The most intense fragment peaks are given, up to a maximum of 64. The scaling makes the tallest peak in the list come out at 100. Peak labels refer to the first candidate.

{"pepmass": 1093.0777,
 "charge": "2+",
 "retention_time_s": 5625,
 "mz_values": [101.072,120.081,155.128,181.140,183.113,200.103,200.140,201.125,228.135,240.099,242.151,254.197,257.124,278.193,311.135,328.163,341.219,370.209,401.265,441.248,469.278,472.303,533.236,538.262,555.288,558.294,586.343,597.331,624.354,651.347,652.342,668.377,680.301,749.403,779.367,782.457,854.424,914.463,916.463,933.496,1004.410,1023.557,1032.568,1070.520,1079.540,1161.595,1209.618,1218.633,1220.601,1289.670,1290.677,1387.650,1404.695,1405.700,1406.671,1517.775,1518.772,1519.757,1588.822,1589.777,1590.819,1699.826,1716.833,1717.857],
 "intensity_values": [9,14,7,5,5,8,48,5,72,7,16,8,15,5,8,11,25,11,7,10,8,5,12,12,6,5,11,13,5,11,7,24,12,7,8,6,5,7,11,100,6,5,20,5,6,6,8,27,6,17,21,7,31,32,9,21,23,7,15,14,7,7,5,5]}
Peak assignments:
  101.072 Q immonium
  120.081 F immonium
  155.128 y1
  200.103 int(QA)
  200.140 a2
  228.135 b2
  242.151 int(IQ)
  254.197 y2
  257.124 int(QQ)
  328.163 int(QQA)
  341.219 b3
  370.209 int(IQQ)
  401.265 y3
  441.248 int(IQQA)
  469.278 b4
  472.303 y4
  533.236 int(PSYNA)
  586.343 y5
  597.331 b5
  651.347 b6-NH3
  668.377 b6
  749.403 y6
  914.463 y17-NH3^2
  916.463 y8-NH3
  933.496 y8
  1032.568 y9
  1161.595 y10
  1218.633 y11
  1289.670 y12
  1290.677 y12 iso1
  1387.650 y13-NH3
  1404.695 y13
  1405.700 y13 iso1
  1517.775 y14
  1518.772 y14 iso1
  1588.822 y15
  1699.826 y16-NH3
Proposed sequence: NIIQQAIDAGEVPSYNAFVK(+8.01)
How sure: 0.99
Could also be: -
PTMs: a heavy SILAC label on K20; Backbone bonds with an ion: 17 of 19; Protein match: DnaJ homolog subfamily C member 9 (DNAJC9, Q8WXX5); Residues the ladder does not order: N1-I2, P13-S14

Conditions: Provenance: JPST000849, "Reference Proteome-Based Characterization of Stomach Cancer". The sample under study is from Homo sapiens. Sample conditions: strain: SNU-16; material: cells; health: stomach cancer; fraction: fraction 6. Proteolysis: trypsin. Precursors were fragmented using HCD; instrument: Q Exactive.